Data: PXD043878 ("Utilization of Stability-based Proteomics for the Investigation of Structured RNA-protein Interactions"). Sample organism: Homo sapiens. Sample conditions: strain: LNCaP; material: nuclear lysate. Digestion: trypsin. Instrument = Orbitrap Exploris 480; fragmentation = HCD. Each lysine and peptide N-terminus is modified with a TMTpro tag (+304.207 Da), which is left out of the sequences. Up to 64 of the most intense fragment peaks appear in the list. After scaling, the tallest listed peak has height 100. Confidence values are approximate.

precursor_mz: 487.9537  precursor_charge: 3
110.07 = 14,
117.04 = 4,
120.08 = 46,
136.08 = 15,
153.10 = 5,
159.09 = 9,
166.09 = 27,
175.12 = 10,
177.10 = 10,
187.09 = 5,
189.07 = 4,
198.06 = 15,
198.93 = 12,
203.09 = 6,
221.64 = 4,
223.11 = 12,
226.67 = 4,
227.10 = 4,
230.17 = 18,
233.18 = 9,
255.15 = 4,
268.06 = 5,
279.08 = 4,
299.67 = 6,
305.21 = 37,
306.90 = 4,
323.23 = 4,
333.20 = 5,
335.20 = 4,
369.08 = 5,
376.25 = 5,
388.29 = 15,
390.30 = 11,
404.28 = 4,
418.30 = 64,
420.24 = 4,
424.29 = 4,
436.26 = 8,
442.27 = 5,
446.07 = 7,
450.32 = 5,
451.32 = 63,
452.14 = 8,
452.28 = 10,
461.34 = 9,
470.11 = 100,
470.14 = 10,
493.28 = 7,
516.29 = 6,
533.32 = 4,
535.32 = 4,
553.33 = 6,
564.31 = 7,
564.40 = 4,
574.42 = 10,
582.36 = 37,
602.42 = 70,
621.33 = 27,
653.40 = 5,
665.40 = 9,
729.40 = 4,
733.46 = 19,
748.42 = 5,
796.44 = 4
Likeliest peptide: LAIMM[+15.9949]MK - 95%
Formula: C52[13C]14H118N10[15N]4O15S3 | Theoretical neutral mass: 1460.8414 Da | Error: -1.5 ppm | Share of listed intensity explained: 39% | Residues the ladder does not order: A2-I3
Fragment ions:
305.21: tag ion
390.30: a1
418.30: b1
451.32: y1
461.34: a2
574.42: a3
582.36: y2
602.42: b3
665.40: y3-64
729.40: y3
733.46: b4
796.44: y4-64